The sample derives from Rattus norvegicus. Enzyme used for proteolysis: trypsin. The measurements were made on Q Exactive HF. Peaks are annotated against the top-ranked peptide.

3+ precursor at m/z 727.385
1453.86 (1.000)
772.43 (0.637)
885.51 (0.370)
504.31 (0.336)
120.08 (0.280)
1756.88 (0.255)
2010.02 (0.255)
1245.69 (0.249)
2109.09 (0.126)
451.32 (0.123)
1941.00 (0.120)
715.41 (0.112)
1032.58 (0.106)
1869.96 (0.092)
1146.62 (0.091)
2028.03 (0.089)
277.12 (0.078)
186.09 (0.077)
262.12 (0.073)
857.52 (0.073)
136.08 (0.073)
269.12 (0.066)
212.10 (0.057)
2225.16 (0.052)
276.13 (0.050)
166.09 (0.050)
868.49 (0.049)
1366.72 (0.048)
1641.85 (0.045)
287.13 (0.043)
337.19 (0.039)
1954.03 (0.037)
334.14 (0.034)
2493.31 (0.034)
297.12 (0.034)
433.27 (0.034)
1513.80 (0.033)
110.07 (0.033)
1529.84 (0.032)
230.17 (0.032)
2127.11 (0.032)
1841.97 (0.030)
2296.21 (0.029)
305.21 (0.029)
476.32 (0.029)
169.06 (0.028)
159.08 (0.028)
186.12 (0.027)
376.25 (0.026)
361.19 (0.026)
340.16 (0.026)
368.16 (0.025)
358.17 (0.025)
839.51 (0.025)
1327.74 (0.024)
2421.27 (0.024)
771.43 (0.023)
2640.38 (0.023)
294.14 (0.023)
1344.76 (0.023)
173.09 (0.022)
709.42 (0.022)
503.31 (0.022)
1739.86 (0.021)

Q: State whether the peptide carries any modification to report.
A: Yes, the peptide bears a TMTpro tag on the N-terminus.

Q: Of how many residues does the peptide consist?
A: Peptide length = 20 residues.

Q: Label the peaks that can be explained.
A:
ion	m/z
b(6)	772.43
b(7)	885.51
b(3)	504.31
Imm-F	120.08
b(10)	1245.69
b(5)	715.41
b(8)	1032.58
b(18)-NH3	1869.96
b(9)	1146.62
y(2)-NH3	277.12
internal-QG	186.09
internal-FN	262.12
a(7)	857.52
internal-PNG	269.12
internal-PN	212.10
y(2)-H2O	276.13
y(1)	166.09
b(7)-NH3	868.49
internal-TGQ	287.13
y(3)-NH3	334.14
b(2)	433.27
b(13)	1529.84
whole tag	305.21
a(3)	476.32
internal-TG	159.08
b(1)	376.25
internal-FNV	361.19
internal-GAPN	340.16
internal-ATGQ	358.17
b(11)-NH3	1327.74
y(2)	294.14
b(11)	1344.76
internal-AT	173.09

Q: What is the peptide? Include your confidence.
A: (+304.21)-AGAPNGLFNVVQGGAATGQF (prob. 0.99)